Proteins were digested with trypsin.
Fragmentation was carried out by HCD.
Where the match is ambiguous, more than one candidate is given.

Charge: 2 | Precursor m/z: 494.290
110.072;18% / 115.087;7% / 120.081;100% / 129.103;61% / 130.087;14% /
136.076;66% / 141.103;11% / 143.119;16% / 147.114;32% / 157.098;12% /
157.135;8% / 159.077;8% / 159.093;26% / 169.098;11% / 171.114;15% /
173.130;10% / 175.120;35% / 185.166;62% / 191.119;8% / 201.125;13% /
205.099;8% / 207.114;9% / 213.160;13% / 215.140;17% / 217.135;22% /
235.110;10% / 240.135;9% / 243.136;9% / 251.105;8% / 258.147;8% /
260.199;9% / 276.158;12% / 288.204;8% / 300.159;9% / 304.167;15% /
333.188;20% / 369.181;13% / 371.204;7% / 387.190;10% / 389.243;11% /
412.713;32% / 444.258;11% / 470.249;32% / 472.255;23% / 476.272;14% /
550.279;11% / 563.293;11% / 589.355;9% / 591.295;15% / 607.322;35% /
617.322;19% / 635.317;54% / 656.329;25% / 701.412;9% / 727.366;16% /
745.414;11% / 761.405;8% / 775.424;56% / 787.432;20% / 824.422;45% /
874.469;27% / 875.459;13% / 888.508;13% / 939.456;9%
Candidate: VLGEISLEK
Probability correct: 99%
Modifications: none
Calculated mass: 986.5648 Da
Bonds covered: 7 of 8
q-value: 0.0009
Observed mass: 986.565 Da
Annotated peaks: 129.10 [y1-H2O+]; 130.09 [y1-NH3+]; 147.11 [y1+]; 185.17 [a2+]; 213.16 [b2+]; 258.15 [y2-H2O+]; 276.16 [y2+]; 389.24 [y3+]; 476.27 [y4+]; 589.36 [y5+]; 775.42 [y7+]; 888.51 [y8+]
Probably co-isolated: VRDTYPFGVDPAWHGTR (4+, m/z 494.25): 175.12 [y1+]; 333.19 [y3+]; 371.20 [b3+]; 470.25 [y4+]; 472.26 [b4+]; 635.32 [b5+]; 656.33 [y5+]; 727.37 [y6+]; 824.42 [y7+]